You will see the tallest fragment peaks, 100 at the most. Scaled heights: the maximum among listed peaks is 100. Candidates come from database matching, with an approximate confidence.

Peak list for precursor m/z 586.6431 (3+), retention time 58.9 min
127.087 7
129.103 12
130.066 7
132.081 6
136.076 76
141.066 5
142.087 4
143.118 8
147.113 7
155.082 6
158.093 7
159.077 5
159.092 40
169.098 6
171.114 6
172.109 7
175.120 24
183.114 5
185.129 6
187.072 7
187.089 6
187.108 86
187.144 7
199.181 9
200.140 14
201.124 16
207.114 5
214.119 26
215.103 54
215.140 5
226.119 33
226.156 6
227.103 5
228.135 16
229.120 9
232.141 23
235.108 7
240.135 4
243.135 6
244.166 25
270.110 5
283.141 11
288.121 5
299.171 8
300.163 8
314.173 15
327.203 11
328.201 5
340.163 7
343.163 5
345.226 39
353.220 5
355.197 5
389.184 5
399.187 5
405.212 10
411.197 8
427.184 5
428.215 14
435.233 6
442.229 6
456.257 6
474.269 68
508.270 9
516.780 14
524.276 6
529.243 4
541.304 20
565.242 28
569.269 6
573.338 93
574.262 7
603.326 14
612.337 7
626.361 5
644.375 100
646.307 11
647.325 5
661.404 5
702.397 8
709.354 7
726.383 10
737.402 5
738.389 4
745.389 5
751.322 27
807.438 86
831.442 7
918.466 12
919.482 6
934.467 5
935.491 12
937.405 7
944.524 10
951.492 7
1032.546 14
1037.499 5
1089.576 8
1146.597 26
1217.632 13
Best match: DVVNLAGGPQYAVELGR
Conf.: near certain
Molecular formula: C77H124N22O25 | Precursor error: -1.9 ppm | Bond coverage: 15 of 16 | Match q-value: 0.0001 | Observed mass: 1756.907 Da
Peak assignments: {"175.120": "y1", "232.141": "y2", "345.226": "y3", "474.269": "y4", "573.338": "y5", "644.375": "y6", "807.438": "y7", "935.491": "y8", "1032.546": "y9", "516.780": "y9(2+)", "1089.576": "y10", "1146.597": "y11", "1217.632": "y12", "215.103": "b2", "314.173": "b3", "428.215": "b4", "541.304": "b5", "612.337": "b6", "726.383": "b8", "951.492": "b10", "158.093": "y1-NH3", "328.201": "y3-NH3", "456.257": "y4-H2O", "626.361": "y6-H2O", "918.466": "y8-NH3", "508.270": "y9-NH3(2+)", "524.276": "b5-NH3", "709.354": "b8-NH3", "934.467": "b10-NH3", "187.108": "a2", "127.087": "internal GP-CO", "143.118": "internal AV-CO", "155.082": "internal GP", "171.114": "internal AV", "185.129": "internal LA", "200.140": "internal NL-CO", "201.124": "internal VE-CO", "207.114": "internal YA-CO", "214.119": "internal VN", "215.140": "internal EL-CO", "226.119": "internal PQ", "228.135": "internal NL", "229.120": "internal VE", "235.108": "internal YA", "243.135": "internal EL", "283.141": "internal GPQ", "299.171": "internal NLA", "327.203": "internal VNL", "340.163": "internal GGPQ", "389.184": "internal PQY", "136.076": "Imm-Y"}

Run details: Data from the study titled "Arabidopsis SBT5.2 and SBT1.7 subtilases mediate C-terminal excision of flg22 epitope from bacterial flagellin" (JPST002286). Sample conditions: organism: Arabidopsis thaliana; strain: Columbia; material: submerged culture medium; genotype: wild type; medium: B5 liquid medium with 1% sucrose; extract: Lys-C/trypsin digest. Proteins were proteolysed with trypsin. Which instrument and fragmentation? Q Exactive and HCD.